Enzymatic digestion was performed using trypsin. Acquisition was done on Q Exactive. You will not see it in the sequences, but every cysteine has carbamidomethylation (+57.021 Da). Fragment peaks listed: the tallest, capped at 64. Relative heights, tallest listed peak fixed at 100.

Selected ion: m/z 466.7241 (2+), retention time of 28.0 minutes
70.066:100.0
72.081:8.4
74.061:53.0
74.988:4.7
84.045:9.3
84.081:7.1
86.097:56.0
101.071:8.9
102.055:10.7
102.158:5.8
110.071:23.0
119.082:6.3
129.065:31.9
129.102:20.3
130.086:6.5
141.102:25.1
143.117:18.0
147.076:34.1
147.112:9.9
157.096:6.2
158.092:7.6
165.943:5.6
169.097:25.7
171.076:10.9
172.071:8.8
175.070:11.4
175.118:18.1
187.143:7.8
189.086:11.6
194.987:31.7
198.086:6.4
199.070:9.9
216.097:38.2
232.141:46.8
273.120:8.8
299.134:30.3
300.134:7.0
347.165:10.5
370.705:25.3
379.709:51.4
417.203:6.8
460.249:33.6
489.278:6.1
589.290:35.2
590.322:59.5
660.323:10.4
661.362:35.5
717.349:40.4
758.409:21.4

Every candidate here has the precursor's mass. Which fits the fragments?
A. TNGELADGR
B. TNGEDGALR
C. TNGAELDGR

The peptide is TNGAELDGR (C).

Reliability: confident, 99%
Identified fragments:
a1 74.061
imm. E-H2O 84.045
imm. L/I 86.097
imm. E 102.055
y1-NH3 158.092
y1 175.118
b2-H2O 198.086
b2-NH3 199.070
b2 216.097
y2 232.141
b3 273.120
y3 347.165
y4 460.249
y5 589.290
y6 660.323
y7 717.349